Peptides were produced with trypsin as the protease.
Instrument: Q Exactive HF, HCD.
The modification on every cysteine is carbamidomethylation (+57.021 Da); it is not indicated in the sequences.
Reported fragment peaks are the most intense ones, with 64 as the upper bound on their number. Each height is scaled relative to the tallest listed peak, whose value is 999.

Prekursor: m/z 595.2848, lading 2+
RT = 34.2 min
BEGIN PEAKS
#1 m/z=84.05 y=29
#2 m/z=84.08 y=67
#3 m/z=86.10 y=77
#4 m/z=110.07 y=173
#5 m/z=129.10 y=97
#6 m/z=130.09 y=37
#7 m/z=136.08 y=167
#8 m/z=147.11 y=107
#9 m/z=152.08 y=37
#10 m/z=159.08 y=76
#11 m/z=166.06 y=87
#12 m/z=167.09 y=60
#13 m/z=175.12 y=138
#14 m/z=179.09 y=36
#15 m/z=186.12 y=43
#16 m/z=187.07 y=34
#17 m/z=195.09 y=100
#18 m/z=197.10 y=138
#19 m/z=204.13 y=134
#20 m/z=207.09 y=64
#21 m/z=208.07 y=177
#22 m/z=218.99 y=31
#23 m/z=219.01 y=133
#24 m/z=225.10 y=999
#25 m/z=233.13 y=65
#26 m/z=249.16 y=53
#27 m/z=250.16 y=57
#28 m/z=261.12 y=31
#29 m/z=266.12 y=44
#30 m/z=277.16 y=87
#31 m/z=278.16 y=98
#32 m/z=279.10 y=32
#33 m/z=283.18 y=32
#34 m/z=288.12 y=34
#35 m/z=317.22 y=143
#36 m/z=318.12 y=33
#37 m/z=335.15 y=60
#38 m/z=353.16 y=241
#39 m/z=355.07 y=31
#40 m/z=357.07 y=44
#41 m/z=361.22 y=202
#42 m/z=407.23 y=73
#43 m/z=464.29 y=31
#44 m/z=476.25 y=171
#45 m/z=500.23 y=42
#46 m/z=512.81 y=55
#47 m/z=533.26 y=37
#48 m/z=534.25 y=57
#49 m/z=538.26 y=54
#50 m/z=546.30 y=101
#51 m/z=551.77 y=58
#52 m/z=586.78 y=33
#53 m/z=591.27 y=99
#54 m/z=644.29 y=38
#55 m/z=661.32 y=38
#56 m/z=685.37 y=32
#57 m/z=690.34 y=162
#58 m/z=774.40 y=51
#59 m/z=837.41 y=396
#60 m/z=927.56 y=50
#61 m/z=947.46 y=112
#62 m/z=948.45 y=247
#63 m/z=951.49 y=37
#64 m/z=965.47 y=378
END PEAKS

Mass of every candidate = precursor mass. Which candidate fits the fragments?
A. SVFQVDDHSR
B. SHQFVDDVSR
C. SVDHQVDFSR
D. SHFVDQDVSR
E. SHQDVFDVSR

It is B, SHQFVDDVSR. The counts of b and y ions that match are 2 for A, 11 for B, 2 for C, 6 for D and 8 for E.

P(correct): 0.99
Assignments: 84.05 [imm Q-NH3], 110.07 [imm H], 175.12 [y1], 197.10 [a2], 207.09 [b2-H2O], 225.10 [b2], 266.12 [internal HQ], 335.15 [b3-H2O], 353.16 [b3], 361.22 [y3], 476.25 [y4], 500.23 [b4], 551.77 [y9²⁺], 586.78 [prec-NH3²⁺], 591.27 [y5], 690.34 [y6], 837.41 [y7], 947.46 [y8-H2O], 948.45 [y8-NH3], 965.47 [y8]
Further peaks fit a co-eluting peptide: TGEELQAAEDK, 2+, precursor 595.78. Ions: 147.11 [y1], 159.08 [b2], 288.12 [b3], 533.26 [y5], 661.32 [y6], 774.40 [y7]